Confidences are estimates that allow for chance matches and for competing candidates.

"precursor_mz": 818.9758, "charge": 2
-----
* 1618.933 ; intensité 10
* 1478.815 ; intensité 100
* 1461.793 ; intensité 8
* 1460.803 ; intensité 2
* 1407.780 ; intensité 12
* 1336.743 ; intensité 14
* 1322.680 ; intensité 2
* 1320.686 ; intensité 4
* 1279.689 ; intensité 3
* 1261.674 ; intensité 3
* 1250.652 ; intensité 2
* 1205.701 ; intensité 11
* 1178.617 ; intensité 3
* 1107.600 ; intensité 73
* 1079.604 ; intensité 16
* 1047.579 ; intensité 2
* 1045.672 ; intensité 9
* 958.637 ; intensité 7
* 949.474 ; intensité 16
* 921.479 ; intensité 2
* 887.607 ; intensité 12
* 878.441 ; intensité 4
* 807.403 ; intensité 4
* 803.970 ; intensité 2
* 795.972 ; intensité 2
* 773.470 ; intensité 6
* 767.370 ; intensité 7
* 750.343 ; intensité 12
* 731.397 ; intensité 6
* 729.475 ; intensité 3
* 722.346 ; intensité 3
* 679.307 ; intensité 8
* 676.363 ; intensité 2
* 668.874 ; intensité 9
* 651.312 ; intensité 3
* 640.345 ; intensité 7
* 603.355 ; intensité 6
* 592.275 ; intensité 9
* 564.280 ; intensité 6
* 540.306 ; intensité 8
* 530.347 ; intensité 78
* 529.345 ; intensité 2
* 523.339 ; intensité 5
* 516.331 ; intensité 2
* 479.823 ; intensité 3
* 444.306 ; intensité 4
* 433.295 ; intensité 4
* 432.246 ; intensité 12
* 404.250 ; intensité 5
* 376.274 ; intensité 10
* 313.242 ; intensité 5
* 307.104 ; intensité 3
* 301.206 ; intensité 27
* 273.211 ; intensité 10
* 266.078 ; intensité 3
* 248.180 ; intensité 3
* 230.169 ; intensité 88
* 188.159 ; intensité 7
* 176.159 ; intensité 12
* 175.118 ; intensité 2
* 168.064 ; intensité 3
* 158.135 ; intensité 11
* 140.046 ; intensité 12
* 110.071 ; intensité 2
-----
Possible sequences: {"(tmt)-AMC(cam)SAK(tmt)PGK(tmt)": "99%"}
Chemical formula: C62[13C]12H128N15[15N]3O18S2; Calculated monoisotopic mass: 1635.9409 Da; Error: -2.4 ppm; Bond coverage: 8 of 8; Species: Nematostella vectensis; Order taken from the database: none
Annotated peaks: intact tag (230.169), a1 (273.211), b1 (301.206), y1 (376.274), a2 (404.250), b2 (432.246), y2 (433.295), y4++ (444.306), y5++ (479.823), internal-SAK(tmt) (516.331), y6++ (523.339), y3 (530.347), a3 (564.280), b3 (592.275), y7++ (603.355), a4 (651.312), y8++ (668.874), internal-C(cam)SAK(tmt) (676.363), b4 (679.307), a5 (722.346), b5 (750.343), y4 (887.607), y5 (958.637), y6 (1045.672), a6 (1079.604), b6 (1107.600), y7 (1205.701), b8 (1261.674), y8 (1336.743)

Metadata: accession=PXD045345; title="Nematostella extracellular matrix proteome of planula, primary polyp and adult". Sample species: Nematostella vectensis. The peptides come from proteins digested with trypsin. Which instrument? Q Exactive.